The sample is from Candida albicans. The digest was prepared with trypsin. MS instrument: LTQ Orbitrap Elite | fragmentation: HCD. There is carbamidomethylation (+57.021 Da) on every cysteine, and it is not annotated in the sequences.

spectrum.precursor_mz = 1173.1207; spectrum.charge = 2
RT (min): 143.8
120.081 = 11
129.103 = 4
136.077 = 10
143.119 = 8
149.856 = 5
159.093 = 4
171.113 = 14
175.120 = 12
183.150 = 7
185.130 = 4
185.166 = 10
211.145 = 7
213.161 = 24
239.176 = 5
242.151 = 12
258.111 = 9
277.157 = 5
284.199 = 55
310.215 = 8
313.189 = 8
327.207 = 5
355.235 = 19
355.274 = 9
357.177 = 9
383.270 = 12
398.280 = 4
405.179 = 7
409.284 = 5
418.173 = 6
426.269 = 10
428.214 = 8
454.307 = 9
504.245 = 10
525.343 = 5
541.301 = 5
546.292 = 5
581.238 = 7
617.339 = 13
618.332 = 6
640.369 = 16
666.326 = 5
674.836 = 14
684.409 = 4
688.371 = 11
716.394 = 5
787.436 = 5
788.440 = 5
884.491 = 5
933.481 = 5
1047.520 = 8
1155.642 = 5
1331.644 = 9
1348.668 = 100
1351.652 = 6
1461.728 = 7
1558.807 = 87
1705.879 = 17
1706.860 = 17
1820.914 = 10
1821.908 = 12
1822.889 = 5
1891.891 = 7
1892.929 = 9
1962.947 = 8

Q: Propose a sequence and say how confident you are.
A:
1) VLAVAADFPIPGFNTTNTNNLR 0.99

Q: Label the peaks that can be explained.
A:
mz,ion
175.12,y1+
617.34,y5+
933.48,y8+
1047.52,y9+
1348.67,y12+
674.84,y12++
1558.81,y14+
1705.88,y15+
1820.91,y16+
213.16,b2+
284.20,b3+
383.27,b4+
454.31,b5+
525.34,b6+
640.37,b7+
787.44,b8+
884.49,b9+
1331.64,y12-NH3+
666.33,y12-NH3++
185.17,a2+
355.27,a4+
143.12,int. AV-CO
171.11,int. AV
183.15,int. PI-CO
185.13,int. LA
211.15,int. PI
242.15,int. AVA
258.11,int. AAD
313.19,int. AVAA
355.24,int. LAVA
357.18,int. VAAD
405.18,int. AADF
120.08,imm. F
1821.91,y16+ 13C

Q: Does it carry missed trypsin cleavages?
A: Zero missed sites.

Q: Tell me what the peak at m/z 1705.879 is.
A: That's y15+ at m/z 1705.879, in other words the last 15 residues (FPIPGFNTTNTNNLR), charge 1+.